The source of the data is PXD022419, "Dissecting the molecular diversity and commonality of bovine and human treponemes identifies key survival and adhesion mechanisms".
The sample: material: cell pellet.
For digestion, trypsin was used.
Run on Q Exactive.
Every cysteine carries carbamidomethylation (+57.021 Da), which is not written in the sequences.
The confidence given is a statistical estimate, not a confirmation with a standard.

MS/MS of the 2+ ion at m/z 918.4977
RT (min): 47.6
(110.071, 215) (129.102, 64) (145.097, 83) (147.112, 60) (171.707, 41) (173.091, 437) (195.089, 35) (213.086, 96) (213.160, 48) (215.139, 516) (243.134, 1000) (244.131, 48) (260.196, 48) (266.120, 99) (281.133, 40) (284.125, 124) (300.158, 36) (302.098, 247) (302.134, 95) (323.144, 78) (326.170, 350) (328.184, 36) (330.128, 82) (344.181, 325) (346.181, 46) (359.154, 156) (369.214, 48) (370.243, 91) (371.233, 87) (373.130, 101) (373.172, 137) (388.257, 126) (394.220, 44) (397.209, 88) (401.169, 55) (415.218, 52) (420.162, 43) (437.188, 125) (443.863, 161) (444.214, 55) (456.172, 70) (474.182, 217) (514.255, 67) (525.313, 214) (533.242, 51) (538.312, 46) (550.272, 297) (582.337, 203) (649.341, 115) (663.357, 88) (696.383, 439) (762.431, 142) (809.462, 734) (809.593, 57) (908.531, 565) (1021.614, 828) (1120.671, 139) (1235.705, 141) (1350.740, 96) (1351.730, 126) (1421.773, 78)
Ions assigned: 110.071 (Imm-H) | 129.102 (y1-H2O) | 145.097 (int(TA-CO)) | 147.112 (y1) | 173.091 (int(TA)) | 195.089 (int(GH)) | 213.160 (int(VL)) | 215.139 (a2) | 243.134 (b2) | 244.131 (int(TAA)) | 260.196 (y2) | 284.125 (int(ETA-H2O)) | 302.098 (int(ADD)) | 302.134 (int(ETA)) | 323.144 (int(GHQ)) | 326.170 (b3-H2O) | 328.184 (int(DVL)) | 330.128 (int(DDV)) | 344.181 (b3) | 359.154 (int(TAAD)) | 370.243 (y3-H2O) | 371.233 (y3-NH3) | 373.172 (int(ETAA)) | 388.257 (y3) | 397.209 (b4-H2O) | 401.169 (int(ADDV)) | 415.218 (b4) | 437.188 (int(NGHQ)) | 525.313 (y4) | 582.337 (y5) | 696.383 (y6) | 809.462 (y7) | 908.531 (y8) | 1021.614 (y9) | 1120.671 (y10) | 1235.705 (y11) | 1350.740 (y12) | 1421.773 (y13)
Shortlist: {"IETAADDVLVINGHQIK": "99%"}
Error: +1.1 ppm; Share of listed intensity explained: 80%; Bonds covered: 15 of 16; Observed mass: 1834.981 Da; Order not fixed by the main ion series: I1-E2